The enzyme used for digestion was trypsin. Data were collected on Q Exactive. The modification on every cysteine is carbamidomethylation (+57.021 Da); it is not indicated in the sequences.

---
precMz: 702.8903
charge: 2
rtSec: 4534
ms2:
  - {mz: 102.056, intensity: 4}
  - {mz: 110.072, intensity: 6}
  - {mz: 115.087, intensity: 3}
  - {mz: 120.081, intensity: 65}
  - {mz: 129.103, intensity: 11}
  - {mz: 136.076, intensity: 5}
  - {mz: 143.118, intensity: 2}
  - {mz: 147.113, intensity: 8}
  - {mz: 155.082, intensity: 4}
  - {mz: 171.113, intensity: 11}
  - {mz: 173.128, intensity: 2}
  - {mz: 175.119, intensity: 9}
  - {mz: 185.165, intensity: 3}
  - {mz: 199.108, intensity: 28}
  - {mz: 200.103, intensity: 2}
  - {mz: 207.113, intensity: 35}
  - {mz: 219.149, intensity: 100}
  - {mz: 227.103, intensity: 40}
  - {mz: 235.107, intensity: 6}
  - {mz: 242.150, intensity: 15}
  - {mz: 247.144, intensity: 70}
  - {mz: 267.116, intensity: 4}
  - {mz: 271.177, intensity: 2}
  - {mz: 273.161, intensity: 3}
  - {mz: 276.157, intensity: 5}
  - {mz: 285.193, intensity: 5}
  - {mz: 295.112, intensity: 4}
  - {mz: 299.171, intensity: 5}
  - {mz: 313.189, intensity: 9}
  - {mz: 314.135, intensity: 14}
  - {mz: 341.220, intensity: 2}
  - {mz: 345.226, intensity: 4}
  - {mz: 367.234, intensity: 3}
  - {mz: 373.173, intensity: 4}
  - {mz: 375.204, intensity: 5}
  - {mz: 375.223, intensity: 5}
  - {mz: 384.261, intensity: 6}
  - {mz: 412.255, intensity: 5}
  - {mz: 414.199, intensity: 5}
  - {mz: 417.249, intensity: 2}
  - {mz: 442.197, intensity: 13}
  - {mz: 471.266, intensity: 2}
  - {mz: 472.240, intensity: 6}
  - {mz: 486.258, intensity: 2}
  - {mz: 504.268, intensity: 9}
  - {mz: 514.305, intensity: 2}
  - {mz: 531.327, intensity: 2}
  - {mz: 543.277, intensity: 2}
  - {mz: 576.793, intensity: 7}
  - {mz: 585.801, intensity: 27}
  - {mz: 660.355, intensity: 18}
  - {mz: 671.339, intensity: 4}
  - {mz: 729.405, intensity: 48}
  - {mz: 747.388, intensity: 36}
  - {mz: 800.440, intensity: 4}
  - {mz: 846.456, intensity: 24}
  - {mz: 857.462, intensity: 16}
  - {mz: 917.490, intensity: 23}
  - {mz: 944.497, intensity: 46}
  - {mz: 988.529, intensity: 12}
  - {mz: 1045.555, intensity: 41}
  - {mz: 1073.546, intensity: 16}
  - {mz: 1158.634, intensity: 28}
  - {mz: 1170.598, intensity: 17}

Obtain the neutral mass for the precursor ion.
Mass (neutral) 1403.766 Da, computed as (m/z − 1.00728) × 2.

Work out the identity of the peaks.
147.113  y(1) +K
276.157  y(2) +E
375.223  y(3) +V
504.268  y(4) +E
660.355  y(6) +GV
747.388  y(7) +S
846.456  y(8) +V
917.490  y(9) +A
988.529  y(10) +A
1045.555  y(11) +G
1158.634  y(12) +L
247.144  b(2) +FV
417.249  b(4) +LG
129.103  y(1)-H2O
486.258  y(4)-H2O
219.149  a(2)
143.118  internal-LG-CO
171.113  internal-LG
200.103  internal-GAA
242.150  internal-LGA
299.171  internal-GAAV
313.189  internal-LGAA
341.220  internal-VLGA
373.173  internal-SGVE
102.056  imm(E)
120.081  imm(F)

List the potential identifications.
FVLGAAVSGVEVEK (prob. 0.99)
Likely interfering peptide: SFPESGAPWTGLR, 2+, precursor 702.85. Ions: y(1) 175.119, b(2) 235.107, y(3) 345.226, y(6) 729.405, y(7) 800.440, y(8) 857.462, y(9) 944.497